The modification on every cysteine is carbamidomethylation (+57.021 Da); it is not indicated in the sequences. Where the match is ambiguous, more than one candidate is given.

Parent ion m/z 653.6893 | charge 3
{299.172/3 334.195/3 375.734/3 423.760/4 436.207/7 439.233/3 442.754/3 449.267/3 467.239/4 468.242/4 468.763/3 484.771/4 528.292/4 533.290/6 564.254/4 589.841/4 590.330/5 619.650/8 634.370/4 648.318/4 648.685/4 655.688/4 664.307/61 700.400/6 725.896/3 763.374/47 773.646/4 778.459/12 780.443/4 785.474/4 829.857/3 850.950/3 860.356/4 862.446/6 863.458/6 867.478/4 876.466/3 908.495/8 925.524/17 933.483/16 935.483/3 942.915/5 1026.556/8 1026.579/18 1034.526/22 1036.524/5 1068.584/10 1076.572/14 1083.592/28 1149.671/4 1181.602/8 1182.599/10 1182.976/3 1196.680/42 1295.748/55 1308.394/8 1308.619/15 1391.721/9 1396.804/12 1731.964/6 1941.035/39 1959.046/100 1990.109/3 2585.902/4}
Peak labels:
664.307  y5
763.374  y6
876.466  y7
933.483  y8
467.239  y8 2+
1034.526  y9
1181.602  y10
1391.721  y12
778.459  b6
925.524  b7
1026.579  b8
1083.592  b9
1196.680  b10
1295.748  b11
1396.804  b12
908.495  b7-NH3
533.290  b9-H2O 2+
589.841  b10-H2O 2+
590.330  b10-NH3 2+
1959.046  parent
1182.599  y10 isotope
Match: RPNK(lac)PLFTGLVTQCQK
Confidence in the match: fairly high
Could also be: none
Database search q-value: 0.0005
Source protein: NAD(P)H-hydrate epimerase (Naxe, Q8K4Z3)
Organism: Mus musculus
Order taken from the database: R1-K4, P5-L6, Q13-K16

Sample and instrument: Organism of origin: Mus musculus. Sample conditions: material: kidney. Enzyme: trypsin. The instrument was timsTOF Pro. Fragments with a clear isotope pattern were recalculated as singly charged ions.